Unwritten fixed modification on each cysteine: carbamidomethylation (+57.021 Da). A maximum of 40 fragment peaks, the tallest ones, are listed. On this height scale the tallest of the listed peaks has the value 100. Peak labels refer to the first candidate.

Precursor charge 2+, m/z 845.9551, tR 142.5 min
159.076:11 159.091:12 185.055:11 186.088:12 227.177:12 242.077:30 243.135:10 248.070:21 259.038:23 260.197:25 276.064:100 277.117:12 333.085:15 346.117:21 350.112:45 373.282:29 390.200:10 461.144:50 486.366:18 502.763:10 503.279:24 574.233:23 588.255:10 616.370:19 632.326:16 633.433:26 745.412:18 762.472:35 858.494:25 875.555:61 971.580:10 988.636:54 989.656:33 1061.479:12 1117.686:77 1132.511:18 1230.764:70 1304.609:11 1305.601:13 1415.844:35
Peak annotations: 260.197 = y2, 373.282 = y3, 486.366 = y4, 633.433 = y5, 762.472 = y6, 875.555 = y7, 988.636 = y8, 1117.686 = y9, 1230.764 = y10, 1415.844 = y12, 276.064 = b2, 333.085 = b3, 461.144 = b4, 574.233 = b5, 248.070 = a2, 186.088 = internal GQ, 243.135 = internal LE, 277.117 = internal EF, 346.117 = internal CGQ, 390.200 = internal LEF
Interpretation: DCGQLEILEFLLLK
Confidence in the match: 0.99
Modified residues: only the fixed ones | Calculated mass: 1689.9011 Da | Mass error: -3.2 ppm | Matched intensity: 66% | Bonds covered: 11 of 13 | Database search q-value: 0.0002 | Neutral mass: 1689.896 Da | Termini: one end was not made by the enzyme

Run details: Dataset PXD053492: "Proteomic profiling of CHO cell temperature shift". The sample under study is from Cricetulus griseus. Recorded for this sample: strain: CHO-K1 (monoclonal antibody producing); material: cells; medium: SFM-II; treatment: temperature shift to 31 °C. The proteins were cleaved with trypsin. The fragmentation method was HCD, and the measurements were made on Orbitrap Eclipse.